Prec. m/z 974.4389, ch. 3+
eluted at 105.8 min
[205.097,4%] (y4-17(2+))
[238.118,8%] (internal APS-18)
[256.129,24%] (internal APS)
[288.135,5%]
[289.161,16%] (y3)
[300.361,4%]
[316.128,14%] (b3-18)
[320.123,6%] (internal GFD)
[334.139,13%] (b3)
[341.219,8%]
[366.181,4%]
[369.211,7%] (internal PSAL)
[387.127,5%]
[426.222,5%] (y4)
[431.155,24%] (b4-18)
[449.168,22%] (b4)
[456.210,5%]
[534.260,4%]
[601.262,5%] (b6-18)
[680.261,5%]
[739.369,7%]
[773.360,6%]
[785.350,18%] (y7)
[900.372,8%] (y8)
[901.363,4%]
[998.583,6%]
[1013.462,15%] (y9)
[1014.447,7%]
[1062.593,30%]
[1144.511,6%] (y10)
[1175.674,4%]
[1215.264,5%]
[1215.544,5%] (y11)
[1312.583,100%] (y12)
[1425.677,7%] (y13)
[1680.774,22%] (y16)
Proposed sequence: EGFDIGFEMSGAPSALPAMIDNMNHGGR
Certainty: 0.90
Modifications: none
Calculated monoisotopic mass: 2920.2942 Da
Precursor mass error: +0.2 ppm
Bond coverage: 12 of 27
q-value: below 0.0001
Neutral mass: 2920.295 Da

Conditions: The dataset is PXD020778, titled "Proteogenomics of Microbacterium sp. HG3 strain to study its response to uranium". Species sampled: Microbacterium sp. Recorded for this sample: strain: HG3. The digesting enzyme was trypsin. The experiment used Q Exactive HF as its mass spectrometer.